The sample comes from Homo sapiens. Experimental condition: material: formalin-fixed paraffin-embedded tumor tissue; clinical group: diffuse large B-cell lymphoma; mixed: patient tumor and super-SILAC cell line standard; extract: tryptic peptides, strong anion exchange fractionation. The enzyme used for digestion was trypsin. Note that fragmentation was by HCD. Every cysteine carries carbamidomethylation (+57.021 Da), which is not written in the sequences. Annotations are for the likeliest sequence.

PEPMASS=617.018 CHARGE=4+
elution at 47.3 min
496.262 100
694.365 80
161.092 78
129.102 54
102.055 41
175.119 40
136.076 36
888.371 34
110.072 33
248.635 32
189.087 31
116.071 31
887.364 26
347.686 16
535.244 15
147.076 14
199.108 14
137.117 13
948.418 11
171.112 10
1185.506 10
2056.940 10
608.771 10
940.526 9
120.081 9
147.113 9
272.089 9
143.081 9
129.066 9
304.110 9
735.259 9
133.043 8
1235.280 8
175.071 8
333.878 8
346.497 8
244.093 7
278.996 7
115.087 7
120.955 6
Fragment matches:
175.12  y1
496.26  y4
248.64  y4^2
694.37  y6
347.69  y6^2
1185.51  y10
887.36  y15^2
189.09  b2
161.09  a2
147.08  internal SS-CO
171.11  internal PT-CO
175.07  internal SS
199.11  internal PT
102.06  Imm-E
110.07  Imm-H
133.04  Imm-C(cam)
Candidate: TSSSDTLSEEKN(deam)SECDPTPSHR, fairly high
Mods: deamidation on N12
Chemical formula: C96H153N29O45S
Calculated mass: 2464.0296 Da
Bond coverage: 6 of 21
Organism: Homo sapiens